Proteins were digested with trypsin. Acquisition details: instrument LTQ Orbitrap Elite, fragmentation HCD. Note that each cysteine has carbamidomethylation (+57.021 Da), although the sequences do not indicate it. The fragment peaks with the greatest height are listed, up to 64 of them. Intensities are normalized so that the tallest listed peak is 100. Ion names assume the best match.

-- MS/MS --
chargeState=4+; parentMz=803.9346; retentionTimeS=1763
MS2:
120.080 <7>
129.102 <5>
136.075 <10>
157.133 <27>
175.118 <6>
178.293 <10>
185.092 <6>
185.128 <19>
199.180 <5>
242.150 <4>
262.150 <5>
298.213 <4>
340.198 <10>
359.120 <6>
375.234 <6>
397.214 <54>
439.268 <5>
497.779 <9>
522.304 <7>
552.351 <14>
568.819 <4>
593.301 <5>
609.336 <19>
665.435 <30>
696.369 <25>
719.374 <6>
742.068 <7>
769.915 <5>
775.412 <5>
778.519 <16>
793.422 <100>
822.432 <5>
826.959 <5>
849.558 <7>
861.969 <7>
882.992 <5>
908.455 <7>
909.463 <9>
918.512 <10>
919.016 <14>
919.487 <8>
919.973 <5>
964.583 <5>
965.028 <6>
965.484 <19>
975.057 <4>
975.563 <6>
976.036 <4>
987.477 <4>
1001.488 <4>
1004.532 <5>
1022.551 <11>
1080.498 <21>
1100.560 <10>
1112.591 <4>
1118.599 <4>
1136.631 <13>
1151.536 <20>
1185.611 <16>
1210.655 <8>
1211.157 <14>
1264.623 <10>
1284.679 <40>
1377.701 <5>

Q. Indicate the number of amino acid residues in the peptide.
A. Peptide length = 29 residues.

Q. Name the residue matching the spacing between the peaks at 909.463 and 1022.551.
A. Measured gap 113.088 versus residue mass 113.084: a match to leucine or isoleucine (L/I).

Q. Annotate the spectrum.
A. 175.12 y1 | 262.15 y2 | 375.23 y3 | 522.30 y4 | 609.34 y5 | 696.37 y6 | 793.42 y7 | 397.21 y7^2 | 908.46 y8 | 1080.50 y10 | 1151.54 y11 | 1264.62 y12 | 1377.70 y13 | 965.03 y18^2 | 185.13 b2 | 298.21 b3 | 822.43 b7 | 909.46 b8 | 1022.55 b9 | 1185.61 b10 | 1284.68 b11 | 861.97 b15^2 | 918.51 b16^2 | 975.06 b17^2 | 1210.66 b22^2 | 775.41 y7-H2O | 1004.53 b9-H2O | 157.13 a2 | 185.09 PS internal | 242.15 LQ internal | 340.20 PNK internal | 359.12 ADGD internal | 439.27 VPNK internal | 552.35 PNKVL internal | 665.44 PNKVLI internal | 120.08 imm. F | 136.08 imm. Y | 919.02 b16^2 iso1 | 975.56 b17^2 iso1 | 1211.16 b22^2 iso1

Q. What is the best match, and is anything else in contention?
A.
  ALLQCVHSIYVPNKVLILADGDPSSFLSR (99%)

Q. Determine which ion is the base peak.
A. Peak m/z 793.422 -> y7: the last 7 residues (PSSFLSR), charge 1+.

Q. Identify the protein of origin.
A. Spermatogenesis-associated protein 20 (Spata20, Q80YT5), residues 721 to 749.